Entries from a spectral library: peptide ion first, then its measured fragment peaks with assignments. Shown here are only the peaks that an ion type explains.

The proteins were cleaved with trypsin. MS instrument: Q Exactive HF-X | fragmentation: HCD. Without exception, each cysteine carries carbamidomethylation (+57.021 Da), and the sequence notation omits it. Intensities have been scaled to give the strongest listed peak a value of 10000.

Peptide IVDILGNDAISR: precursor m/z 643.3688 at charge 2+
  158.0938(347) [y1-17]
  173.1312(474) [int(IS-28)]
  175.1217(1759) [y1]
  185.1677(7540) [a2]
  199.1837(527) [int(IL-28)]
  201.1264(1967) [int(IS)]
  213.1630(3546) [b2]
  215.1059(273) [int(VD)]
  227.1789(663) [int(IL)]
  229.1219(1008) [int(DI)]
  262.1553(738) [y2]
  328.1915(9662) [b3]
  342.2081(1032) [int(DIL)]
  375.2395(299) [y3]
  413.2823(2202) [a4]
  441.2770(2385) [b4]
  446.2795(1684) [y4]
  561.3126(510) [y5]
  675.3525(969) [y6]
  732.3741(10000) [y7]
  845.4601(7296) [y8]
  958.5459(1824) [y9]
  1073.5740(7003) [y10]
  1172.6451(619) [y11]
Est. probability: 99%

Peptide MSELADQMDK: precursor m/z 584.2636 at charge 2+
  102.0568(2260) [imm(E)]
  104.0548(10000) [imm(M)]
  129.1043(7787) [y1-18]
  130.0885(2129) [y1-17]
  147.1151(4448) [y1]
  189.0904(1119) [int(SE-28)]
  191.0875(6171) [a2]
  199.0744(1048) [int(SE-18)]
  201.0720(3532) [b2-18]
  217.0855(2090) [int(SE)]
  219.0830(4735) [b2]
  244.0964(1421) [int(DQ)]
  262.1455(1931) [y2]
  315.1342(1284) [int(ADQ)]
  330.1177(6213) [b3-18]
  330.1711(1403) [int(SEL)]
  348.1277(3784) [b3]
  393.1863(1910) [y3]
  503.2360(782) [y4-18]
  504.2231(1601) [y4-17]
  521.2455(2602) [y4]
  636.2733(4406) [y5]
  707.3126(9477) [y6]
  820.3997(7142) [y7]
  931.4297(1373) [y8-18]
  949.4436(5516) [y8]
  1036.4778(7877) [y9]
Est. probability: 99%

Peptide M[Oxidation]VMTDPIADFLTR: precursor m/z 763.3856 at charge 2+
  104.0548(670) [imm(M)]
  120.0827(453) [imm(F)]
  175.1213(669) [y1]
  183.1156(392) [b2-64]
  197.1317(288) [int(LT-18)]
  215.1422(954) [int(LT)]
  219.1194(10000) [a2]
  233.0987(349) [int(MT)]
  247.1145(6680) [b2]
  276.1701(467) [y2]
  314.1575(914) [b3-64]
  330.1165(267) [int(MTD-18)]
  348.1248(365) [int(MTD)]
  360.1483(271) [b3-18]
  378.1569(4187) [b3]
  389.2570(390) [y3]
  397.2126(240) [int(DPIA)]
  415.2068(276) [b4-64]
  466.7701(585) [y8^2+]
  479.2053(518) [b4]
  519.3009(773) [y4-17]
  536.3270(1770) [y4]
  576.2222(431) [b5-18]
  594.2336(662) [b5]
  651.3541(608) [y5]
  722.3926(1248) [y6]
  731.3825(310) [p-64^2+]
  835.4770(320) [y7]
  932.5328(9341) [y8]
  1047.5620(2039) [y9]
  1148.6100(3391) [y10]
  1261.6450(259) [y11-18]
  1279.6526(3157) [y11]
Est. probability: 99%

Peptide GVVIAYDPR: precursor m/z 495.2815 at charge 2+
  129.1042(2302) [a2]
  157.0995(1492) [b2]
  175.1216(765) [y1]
  255.1479(421) [y2-17]
  256.1692(2269) [b3]
  272.1757(10000) [y2]
  550.2694(449) [y4]
  621.3084(1892) [y5]
  734.3937(1484) [y6]
  833.4642(478) [y7]
Est. probability: 99%

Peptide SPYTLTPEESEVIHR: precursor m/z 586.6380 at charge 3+
  102.0568(5178) [imm(E)]
  136.0777(10000) [imm(Y)]
  157.0993(3792) [a2]
  175.1221(3535) [y1]
  185.0945(3234) [b2]
  312.1832(1851) [y2]
  425.2692(2987) [y3]
  524.3414(2840) [y4]
  548.2831(5714) [y9^2+]
  598.8104(2325) [y10^2+]
  653.3846(1898) [y5]
  663.3451(1601) [b6]
  740.4139(3130) [y6]
  869.4542(2145) [y7]
  1095.5612(3826) [y9]
Est. probability: 99%